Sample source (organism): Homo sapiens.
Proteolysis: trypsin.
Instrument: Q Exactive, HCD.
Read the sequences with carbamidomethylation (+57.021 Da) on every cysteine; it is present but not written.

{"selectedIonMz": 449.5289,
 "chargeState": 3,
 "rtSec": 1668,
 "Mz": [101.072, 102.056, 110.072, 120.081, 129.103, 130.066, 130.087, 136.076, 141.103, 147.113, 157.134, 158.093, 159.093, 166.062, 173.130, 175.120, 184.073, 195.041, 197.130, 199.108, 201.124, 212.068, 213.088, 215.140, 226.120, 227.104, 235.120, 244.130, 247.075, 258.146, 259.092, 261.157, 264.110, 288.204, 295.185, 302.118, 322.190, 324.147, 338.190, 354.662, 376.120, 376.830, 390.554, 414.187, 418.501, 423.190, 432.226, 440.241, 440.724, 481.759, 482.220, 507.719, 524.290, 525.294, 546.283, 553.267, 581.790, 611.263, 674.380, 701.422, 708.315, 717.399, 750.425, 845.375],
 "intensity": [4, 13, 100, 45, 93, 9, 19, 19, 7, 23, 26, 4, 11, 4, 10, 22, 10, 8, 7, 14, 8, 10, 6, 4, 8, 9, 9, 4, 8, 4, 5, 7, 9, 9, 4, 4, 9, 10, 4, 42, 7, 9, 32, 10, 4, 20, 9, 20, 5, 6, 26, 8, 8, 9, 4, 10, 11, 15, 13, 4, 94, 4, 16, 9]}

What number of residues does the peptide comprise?
10 residues.

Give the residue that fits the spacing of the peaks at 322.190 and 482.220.
The observed gap, 160.030, agrees with the residue mass of cysteine (C) with carbamidomethylation, 160.031.

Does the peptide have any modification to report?
Negative.

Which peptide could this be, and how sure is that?
NNSWHPECFR - 0.99

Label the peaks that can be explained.
imm. E 102.056 | imm. H 110.072 | imm. F 120.081 | y1-NH3 158.093 | imm. W 159.093 | y1 175.120 | internal PE-CO 199.108 | b2-NH3 212.068 | internal PE 227.104 | internal HP 235.120 | y2 322.190 | internal WH 324.147 | y5^2 354.662 | y6-H2O^2 414.187 | y6^2 423.190 | y3 482.220 | y7-NH3^2 507.719 | y4 611.263 | y5 708.315 | y6 845.375